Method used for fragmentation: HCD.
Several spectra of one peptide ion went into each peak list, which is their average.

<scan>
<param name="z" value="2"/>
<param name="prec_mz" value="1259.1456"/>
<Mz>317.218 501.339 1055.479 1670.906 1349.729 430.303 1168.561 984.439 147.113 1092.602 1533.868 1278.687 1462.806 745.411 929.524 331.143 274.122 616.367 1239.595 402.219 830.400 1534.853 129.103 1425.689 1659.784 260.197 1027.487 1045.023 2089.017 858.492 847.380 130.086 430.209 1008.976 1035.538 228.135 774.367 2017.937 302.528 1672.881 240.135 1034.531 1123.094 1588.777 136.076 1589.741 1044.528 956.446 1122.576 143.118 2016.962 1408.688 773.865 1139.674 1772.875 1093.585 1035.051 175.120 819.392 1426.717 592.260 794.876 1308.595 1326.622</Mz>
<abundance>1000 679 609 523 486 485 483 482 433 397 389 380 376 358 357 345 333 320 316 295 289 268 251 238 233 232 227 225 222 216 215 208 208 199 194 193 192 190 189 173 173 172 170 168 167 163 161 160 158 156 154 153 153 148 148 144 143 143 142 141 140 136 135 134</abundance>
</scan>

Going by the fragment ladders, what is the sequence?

Precursor record: m/z 1259.1456 | charge 2+ | neutral mass 2516.277 Da.

y series, read from the C-terminus, beginning at water plus a proton (19.018):
y1 147.113: +128.095 = K
y2 260.197: +113.084 = L/I
y3 317.218: +57.021 = G
y4 430.303: +113.085 = L/I
y5 501.339: +71.036 = A
y6 616.367: +115.028 = D
y7 745.411: +129.044 = E
y8 858.492: +113.081 = L/I
y9 929.524: +71.032 = A
y10 1092.602: +163.078 = Y
y 1278.687: +186.085 = a gap (could be W, or S + V, in either order)
y 1349.729: +71.042 = A
y 1462.806: +113.077 = L/I
y 1670.906: +208.100 = a gap (could be A + H, in either order)
From: last y ion; to: whole peptide (MH+); difference: 846.38 = residues not identified by this step

Take a proton (1.007) as the start and read the b series from the N-terminus:
b2 274.122: +273.115 = a gap (could be S + W, in either order)
b3 331.143: +57.021 = G
b4 430.209: +99.066 = V
b 847.380: +417.171 = residues not identified by this step
b 984.439: +137.059 = H
b 1055.479: +71.040 = A
b 1168.561: +113.082 = L/I
b 1239.595: +71.034 = A
b 1326.622: +87.027 = S
b 1425.689: +99.067 = V
b 1659.784: +234.095 = a gap (could be A + Y, or F + S, or H + P, in either order)
b 1772.875: +113.091 = L/I
b 2016.962: +244.087 = a gap (could be D + E, or M(+15.99) + P, in either order)

Sequence with mass gaps: [gap 273.115]GV[gap 417.171]HALASVYALEDALGLK. Read L as L or I.

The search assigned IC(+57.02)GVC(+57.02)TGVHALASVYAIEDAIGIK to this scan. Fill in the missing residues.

IC(+57.02) weighs 273.115, for the gap of 273.115.
C(+57.02)TGV weighs 417.168, for the gap of 417.171.
Peptide mass: 2516.277 Da (calculated).

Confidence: near certain, 99%
Fragment matches: y1-H2O = 129.103; y1-NH3 = 130.086; Imm-Y = 136.076; y1 = 147.113; y2 = 260.197; b2 = 274.122; y3 = 317.218; b3 = 331.143; a4 = 402.219; b4 = 430.209; y4 = 430.303; y5 = 501.339; y6 = 616.367; y7 = 745.411; b15^2 = 794.876; a8 = 819.392; b16^2 = 830.400; b8 = 847.380; y8 = 858.492; y9 = 929.524; a9 = 956.446; b9 = 984.439; b19^2 = 1008.976; a10 = 1027.487; y20-H2O^2 = 1035.538; b10 = 1055.479; y10 = 1092.602; y22^2 = 1122.576; y22^2 iso1 = 1123.094; b11 = 1168.561; b12 = 1239.595; y12 = 1278.687; b13-H2O = 1308.595; b13 = 1326.622; y13 = 1349.729; b14 = 1425.689; y14 = 1462.806; y15 = 1533.868; y15 iso1 = 1534.853; b15 = 1588.777; b16 = 1659.784; y16 = 1670.906; b17 = 1772.875; b19 = 2016.962; b19 iso1 = 2017.937